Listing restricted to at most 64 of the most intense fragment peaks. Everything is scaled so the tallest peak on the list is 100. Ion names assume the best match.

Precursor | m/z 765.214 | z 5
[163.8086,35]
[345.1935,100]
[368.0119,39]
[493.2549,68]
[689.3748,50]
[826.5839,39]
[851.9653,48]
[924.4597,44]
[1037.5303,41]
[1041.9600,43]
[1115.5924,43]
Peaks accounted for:
- 493.2549: y5
- 689.3748: y7
- 345.1935: y7²⁺
- 851.9653: y17²⁺
- 924.4597: b8
- 1037.5303: b9
Sequence: AFKEVGEYLPQATVEALTTAELAFKGPLGTPVGGGFR
P(correct): 60%
Could also be: another sequence or form (40%)
Neutral mass: 3821.034 Da

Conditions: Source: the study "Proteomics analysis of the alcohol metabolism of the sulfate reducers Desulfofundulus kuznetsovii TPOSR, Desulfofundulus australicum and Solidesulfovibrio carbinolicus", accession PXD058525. Sample conditions: material: cells; genotype: wild type; treatment: electron donor: ethanol; dose: 20 mM; medium: sulfate basal medium with cobalt and vitamin B12; time: mid-exponential phase. The protease used was trypsin. Mass spectrometer: Orbitrap Exploris 480. Fragmentation method: HCD.